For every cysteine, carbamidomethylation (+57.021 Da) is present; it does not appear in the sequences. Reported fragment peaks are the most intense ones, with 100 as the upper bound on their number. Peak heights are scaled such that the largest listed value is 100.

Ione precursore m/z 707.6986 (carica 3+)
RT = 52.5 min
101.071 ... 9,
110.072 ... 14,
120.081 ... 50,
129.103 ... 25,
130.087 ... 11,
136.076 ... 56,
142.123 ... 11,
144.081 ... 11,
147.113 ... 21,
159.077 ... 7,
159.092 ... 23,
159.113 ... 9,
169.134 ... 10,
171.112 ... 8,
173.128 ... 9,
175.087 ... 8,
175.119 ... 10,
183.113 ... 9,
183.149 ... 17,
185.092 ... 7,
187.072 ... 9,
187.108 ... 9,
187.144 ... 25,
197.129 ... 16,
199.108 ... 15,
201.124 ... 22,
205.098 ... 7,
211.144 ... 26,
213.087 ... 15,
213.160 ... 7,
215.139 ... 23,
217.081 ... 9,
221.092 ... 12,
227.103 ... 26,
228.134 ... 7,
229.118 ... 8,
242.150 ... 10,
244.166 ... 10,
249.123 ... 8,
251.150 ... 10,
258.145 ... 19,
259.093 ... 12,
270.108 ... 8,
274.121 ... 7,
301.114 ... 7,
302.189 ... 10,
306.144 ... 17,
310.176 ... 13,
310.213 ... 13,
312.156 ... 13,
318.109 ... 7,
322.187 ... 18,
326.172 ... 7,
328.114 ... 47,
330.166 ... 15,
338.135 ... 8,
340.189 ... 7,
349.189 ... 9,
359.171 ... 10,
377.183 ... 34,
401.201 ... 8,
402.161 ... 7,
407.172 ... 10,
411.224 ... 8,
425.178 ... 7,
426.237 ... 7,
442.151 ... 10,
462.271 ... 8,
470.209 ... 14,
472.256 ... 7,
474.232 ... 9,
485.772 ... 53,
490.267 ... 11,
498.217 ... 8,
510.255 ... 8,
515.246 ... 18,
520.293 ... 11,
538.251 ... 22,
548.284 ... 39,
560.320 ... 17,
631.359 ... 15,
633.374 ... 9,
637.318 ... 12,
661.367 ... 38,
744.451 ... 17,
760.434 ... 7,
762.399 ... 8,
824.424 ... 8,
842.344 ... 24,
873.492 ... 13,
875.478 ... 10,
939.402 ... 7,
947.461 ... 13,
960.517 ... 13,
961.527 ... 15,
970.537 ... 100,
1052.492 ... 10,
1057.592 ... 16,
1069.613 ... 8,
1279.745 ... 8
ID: LTDANPDDPLVPEIAHIYK (confidence 99%)
Error: -2.4 ppm; Bonds covered: 13 of 18; Source protein: Ubiquitin-conjugating enzyme E2 4 (UBC4, P15731); Position in protein: 111-129; Protein's organism: Saccharomyces cerevisiae; Observed mass: 2120.074 Da
Ions assigned:
| m/z | ion |
|---|---|
| 970.537 | y8 |
| 136.076 | imm. Y |
| 485.772 | y8^2+ |
| 328.114 | int PDD |
| 548.284 | int PEIAH |
| 661.367 | int PEIAHI |
| 129.103 | y1-18 |
| 187.144 | a2 |
| 215.139 | b2 |
| 538.251 | int PDDPL |
| 147.113 | y1 |
| 322.187 | int IAH |
| 515.246 | b5 |
| 560.320 | y4 |
| 197.129 | b2-18 |
| 631.359 | y5 |
| 330.166 | b3 |
| 110.072 | imm. H |
| 873.492 | y7 |
| 310.176 | y2 |
| 310.213 | int PLV |
| 312.156 | b3-18 |
| 637.318 | int PDDPLV |
| 130.087 | y1-17 |
| 1052.492 | b10 |
| 1279.745 | y11 |
| 411.224 | int PEIA |
| 1069.613 | y9 |
| 498.217 | b5-17 |
| 401.201 | b4 |
| 326.172 | int DPL |
| 340.189 | int PEI |
| 939.402 | b9 |
| 402.161 | int TDAN |
| 301.114 | int DAN |

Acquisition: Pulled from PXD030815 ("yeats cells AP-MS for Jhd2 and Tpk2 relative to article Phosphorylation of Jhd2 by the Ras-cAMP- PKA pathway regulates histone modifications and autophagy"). Material from Saccharomyces cerevisiae was analysed. Recorded for this sample: material: affinity-purified protein complexes from cell lysate; medium: YPD rich medium; time: grown to OD600 1.0; extract: anti-FLAG or IgG bead affinity purification, on-bead trypsin digest. Protease used: trypsin. Fragment spectra were generated by HCD and measured on Q Exactive HF.